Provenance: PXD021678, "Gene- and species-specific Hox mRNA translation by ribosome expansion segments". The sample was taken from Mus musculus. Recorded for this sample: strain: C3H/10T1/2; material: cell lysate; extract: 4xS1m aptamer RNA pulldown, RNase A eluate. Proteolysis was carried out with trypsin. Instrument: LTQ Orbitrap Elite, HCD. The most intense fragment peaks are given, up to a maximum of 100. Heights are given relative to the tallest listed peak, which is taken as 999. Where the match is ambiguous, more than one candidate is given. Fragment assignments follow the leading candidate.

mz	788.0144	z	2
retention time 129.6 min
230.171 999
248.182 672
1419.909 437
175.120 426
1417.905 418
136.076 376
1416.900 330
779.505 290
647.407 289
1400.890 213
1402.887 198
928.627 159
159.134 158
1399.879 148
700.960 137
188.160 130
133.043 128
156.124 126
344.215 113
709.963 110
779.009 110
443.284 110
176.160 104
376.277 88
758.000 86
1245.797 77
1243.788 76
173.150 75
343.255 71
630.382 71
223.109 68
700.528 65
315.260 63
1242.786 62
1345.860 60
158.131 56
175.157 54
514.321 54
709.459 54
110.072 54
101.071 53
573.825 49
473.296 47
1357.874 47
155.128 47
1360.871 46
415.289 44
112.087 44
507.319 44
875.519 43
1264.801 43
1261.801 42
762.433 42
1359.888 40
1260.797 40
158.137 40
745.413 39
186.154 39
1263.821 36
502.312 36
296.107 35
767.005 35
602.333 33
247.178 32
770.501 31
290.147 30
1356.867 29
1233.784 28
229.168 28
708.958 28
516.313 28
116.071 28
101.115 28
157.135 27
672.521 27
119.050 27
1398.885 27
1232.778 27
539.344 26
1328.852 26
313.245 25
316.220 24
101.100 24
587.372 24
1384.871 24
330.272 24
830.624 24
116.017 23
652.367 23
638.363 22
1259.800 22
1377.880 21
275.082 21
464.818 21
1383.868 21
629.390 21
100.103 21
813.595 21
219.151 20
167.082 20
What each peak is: 175.120 y1; 290.147 y2; 647.407 y3; 762.433 y4; 875.519 y5; 1232.778 y6; 343.255 b1; 813.595 b3; 928.627 b4; 464.818 b4++; 700.960 b6++; 629.390 y3-H2O; 630.382 y3-NH3; 745.413 y4-NH3; 315.260 a1; 672.521 a2; 779.009 prec-H2O++; 779.505 prec-NH3++; 112.087 imm(R-NH3); 230.171 whole tag; 1233.784 y6 isotope
Best match: [TMT6plex]-LK[TMT6plex]LDK[TMT6plex]DR
Match probability: 0.99
Other candidates: none in contention
Theoretical neutral mass: 1574.0124 Da
Error: +1.2 ppm
Intensity explained: 32%
Backbone bonds with an ion: 6 of 6
Neutral mass: 1574.014 Da